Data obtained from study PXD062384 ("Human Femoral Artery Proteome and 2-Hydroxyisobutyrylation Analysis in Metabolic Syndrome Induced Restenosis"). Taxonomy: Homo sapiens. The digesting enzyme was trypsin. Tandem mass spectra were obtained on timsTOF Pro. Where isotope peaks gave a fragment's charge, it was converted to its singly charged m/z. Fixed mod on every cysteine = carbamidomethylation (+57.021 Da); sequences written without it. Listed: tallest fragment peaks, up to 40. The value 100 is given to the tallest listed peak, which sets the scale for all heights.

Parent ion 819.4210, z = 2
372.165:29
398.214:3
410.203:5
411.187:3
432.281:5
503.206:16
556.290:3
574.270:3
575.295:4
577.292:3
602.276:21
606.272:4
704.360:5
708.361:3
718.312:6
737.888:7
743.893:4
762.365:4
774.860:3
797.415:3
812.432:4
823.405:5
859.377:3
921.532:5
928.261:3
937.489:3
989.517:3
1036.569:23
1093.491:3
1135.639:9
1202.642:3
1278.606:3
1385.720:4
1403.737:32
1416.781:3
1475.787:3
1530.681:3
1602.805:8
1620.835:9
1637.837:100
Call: YAHMVN[+0.9840]GFTALALTK
Match probability: 0.98
Not ruled out: none
Mods: deamidation on N6
Monoisotopic mass: 1636.8283 Da
Precursor mass error: -0.5 ppm
Matched intensity: 70%
Backbone bonds with an ion: 8 of 14
Organism: Homo sapiens
Peak labels: 432.281 is y4 | 921.532 is y9 | 1036.569 is y10 | 1135.639 is y11 | 1403.737 is y13 | 737.888 is y14^2 | 372.165 is b3 | 503.206 is b4 | 602.276 is b5 | 1093.491 is b10 | 1385.720 is y13-H2O | 1637.837 is parent